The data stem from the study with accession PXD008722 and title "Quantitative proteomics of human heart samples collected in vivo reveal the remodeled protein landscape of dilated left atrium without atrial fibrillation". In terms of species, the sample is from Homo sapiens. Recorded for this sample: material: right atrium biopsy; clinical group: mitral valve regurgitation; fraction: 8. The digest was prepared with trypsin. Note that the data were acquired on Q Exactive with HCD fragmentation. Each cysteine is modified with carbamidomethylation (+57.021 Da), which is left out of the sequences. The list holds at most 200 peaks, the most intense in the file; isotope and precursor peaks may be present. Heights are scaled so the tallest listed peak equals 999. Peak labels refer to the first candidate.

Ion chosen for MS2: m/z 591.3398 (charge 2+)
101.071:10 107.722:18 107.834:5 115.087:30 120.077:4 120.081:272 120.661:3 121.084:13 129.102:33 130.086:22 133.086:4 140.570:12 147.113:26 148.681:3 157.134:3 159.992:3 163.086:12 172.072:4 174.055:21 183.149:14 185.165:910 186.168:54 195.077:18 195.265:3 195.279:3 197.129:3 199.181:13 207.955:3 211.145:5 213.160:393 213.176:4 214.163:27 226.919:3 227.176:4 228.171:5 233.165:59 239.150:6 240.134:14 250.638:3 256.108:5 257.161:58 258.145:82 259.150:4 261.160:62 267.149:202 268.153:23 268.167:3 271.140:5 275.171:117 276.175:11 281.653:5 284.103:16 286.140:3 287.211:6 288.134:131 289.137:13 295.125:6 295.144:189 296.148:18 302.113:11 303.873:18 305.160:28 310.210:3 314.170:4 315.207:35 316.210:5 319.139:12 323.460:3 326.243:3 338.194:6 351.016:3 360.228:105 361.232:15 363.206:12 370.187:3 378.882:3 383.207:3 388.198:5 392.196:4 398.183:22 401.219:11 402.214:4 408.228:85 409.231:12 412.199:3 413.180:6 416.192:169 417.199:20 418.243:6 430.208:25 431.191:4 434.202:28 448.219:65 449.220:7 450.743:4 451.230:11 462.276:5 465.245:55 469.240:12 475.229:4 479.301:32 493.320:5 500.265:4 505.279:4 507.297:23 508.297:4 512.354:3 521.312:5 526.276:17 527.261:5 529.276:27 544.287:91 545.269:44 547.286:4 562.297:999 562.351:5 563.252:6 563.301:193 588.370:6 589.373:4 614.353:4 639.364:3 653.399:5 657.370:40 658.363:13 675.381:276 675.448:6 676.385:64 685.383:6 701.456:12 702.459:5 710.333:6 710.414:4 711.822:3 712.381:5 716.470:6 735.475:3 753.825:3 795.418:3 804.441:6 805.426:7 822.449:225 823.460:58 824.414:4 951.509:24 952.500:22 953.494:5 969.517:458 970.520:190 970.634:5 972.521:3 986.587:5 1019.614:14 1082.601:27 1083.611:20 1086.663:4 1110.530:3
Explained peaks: y1 +K = 147.113 | y2 +Q = 275.171 | y3 +W(+3.99) = 465.245 | y4 +P = 562.297 | y4 2+ = 281.653 | y5 +L = 675.381 | y5 2+ = 338.194 | y6 +F = 822.449 | y7 +F = 969.517 | y8 +I = 1082.601 | b2 +VI = 213.160 | b3 +F = 360.228 | b4 +F = 507.297 | y1-H2O = 129.102 | y1-NH3 = 130.086 | y2-H2O = 257.161 | y2-NH3 = 258.145 | y3-NH3 = 448.219 | y4-H2O = 544.287 | y4-NH3 = 545.269 | y6-NH3 = 805.426 | y7-NH3 = 952.500 | a2 = 185.165 | a4 = 479.301 | LP-CO internal = 183.149 | LP internal = 211.145 | IF-CO internal = 233.165 | IF internal = 261.160 | FF-CO internal = 267.149 | PW(+3.99) internal = 288.134 | FF internal = 295.144 | W(+3.99)Q internal = 319.139 | LPW(+3.99) internal = 401.219 | IFF internal = 408.228 | PW(+3.99)Q internal = 416.192 | FFLP internal = 505.279 | IFFL internal = 521.312 | LPW(+3.99)Q internal = 529.276 | Imm-Q = 101.071 | Imm-F = 120.081 | Imm-F iso1 = 121.084 | a2 iso1 = 186.168 | b2 iso1 = 214.163 | y2-NH3 iso1 = 259.150 | FF-CO internal iso1 = 268.153 | y2 iso1 = 276.175 | PW(+3.99) internal iso1 = 289.137 | FF internal iso1 = 296.148 | b3 iso1 = 361.232 | IFF internal iso1 = 409.231 | PW(+3.99)Q internal iso1 = 417.199 | y3-NH3 iso1 = 449.220 | b4 iso1 = 508.297 | y4 iso1 = 563.301 | y5 iso1 = 676.385 | y6 iso1 = 823.460 | y7 iso1 = 970.520 | y8 iso1 = 1083.611
Shortlist:
1) VIFFLPW(+3.99)QK	probable
PTMs: oxidation to kynurenine on W7
Molecular formula: C61H88N12O12
Error: +0.5 ppm
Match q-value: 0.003
Protein match: Glycerol-3-phosphate dehydrogenase, mitochondrial (GPD2, P43304)
Precursor neutral mass: 1180.665 Da